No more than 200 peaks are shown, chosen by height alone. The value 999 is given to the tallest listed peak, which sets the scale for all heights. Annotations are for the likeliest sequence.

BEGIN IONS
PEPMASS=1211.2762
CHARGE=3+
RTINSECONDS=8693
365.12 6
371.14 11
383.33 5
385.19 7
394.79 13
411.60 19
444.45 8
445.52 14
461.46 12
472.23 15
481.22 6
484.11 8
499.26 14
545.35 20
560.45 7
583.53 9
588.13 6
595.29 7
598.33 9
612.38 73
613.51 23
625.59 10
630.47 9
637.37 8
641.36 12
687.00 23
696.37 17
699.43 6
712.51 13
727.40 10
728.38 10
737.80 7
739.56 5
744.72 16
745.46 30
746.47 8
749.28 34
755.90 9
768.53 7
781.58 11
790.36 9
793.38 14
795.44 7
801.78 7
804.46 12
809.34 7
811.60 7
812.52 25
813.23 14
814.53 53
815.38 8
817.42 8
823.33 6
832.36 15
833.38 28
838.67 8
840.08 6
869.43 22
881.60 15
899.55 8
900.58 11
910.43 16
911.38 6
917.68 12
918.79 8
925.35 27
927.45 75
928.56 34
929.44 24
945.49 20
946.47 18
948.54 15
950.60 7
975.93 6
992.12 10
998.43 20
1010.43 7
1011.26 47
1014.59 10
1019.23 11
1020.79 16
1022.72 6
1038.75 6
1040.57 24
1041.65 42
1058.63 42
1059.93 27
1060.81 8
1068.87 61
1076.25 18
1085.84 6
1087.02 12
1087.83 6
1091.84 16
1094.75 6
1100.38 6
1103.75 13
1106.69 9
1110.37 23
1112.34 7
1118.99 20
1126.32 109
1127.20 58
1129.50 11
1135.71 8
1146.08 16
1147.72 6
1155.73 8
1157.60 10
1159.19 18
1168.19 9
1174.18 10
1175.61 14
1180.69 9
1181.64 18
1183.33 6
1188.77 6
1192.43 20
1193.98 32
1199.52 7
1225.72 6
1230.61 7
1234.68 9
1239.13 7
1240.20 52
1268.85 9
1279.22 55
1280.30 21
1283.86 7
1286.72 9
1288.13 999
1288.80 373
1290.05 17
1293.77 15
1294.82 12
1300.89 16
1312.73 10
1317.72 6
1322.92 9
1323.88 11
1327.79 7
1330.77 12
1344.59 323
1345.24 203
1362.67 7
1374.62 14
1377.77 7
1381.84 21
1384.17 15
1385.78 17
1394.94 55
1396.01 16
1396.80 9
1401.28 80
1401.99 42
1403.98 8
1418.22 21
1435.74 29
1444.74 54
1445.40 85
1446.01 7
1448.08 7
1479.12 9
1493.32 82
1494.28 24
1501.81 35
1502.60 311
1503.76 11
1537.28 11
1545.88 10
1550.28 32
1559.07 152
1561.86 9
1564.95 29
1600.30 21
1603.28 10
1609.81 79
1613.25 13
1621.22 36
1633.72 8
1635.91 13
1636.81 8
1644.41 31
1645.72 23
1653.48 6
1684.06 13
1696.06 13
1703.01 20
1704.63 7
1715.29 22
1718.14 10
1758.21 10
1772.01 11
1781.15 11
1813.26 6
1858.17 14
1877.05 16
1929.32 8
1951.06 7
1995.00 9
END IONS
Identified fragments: 545.35 y4; 1011.26 y18++; 1126.32 y20++; 1288.13 y23++; 1344.59 y24++; 1501.81 y27++; 1644.41 y30++; 745.46 b7; 945.49 b9; 1058.63 b10; 1381.84 b13; 612.38 b6-H2O; 927.45 b9-H2O; 1040.57 b10-H2O; 613.51 b6-H2O M+1; 746.47 b7 M+1; 928.56 b9-H2O M+1
Matches:
1) [+57.0215]-ATDATIDSLLPLLDDGDILIDGGNTNYQDTIRR, low
Measured neutral mass: 3630.807 Da

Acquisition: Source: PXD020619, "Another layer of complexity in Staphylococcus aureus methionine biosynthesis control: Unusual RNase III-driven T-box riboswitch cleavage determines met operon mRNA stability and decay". Organism: Staphylococcus aureus subsp. aureus str. Newman. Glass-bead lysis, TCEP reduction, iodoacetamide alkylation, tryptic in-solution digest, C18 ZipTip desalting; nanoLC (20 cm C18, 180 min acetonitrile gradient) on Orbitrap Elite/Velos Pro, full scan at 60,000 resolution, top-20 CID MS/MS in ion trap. Cleaved with trypsin. The fragmentation method was CID. Fragment tolerance: 0.5 m/z.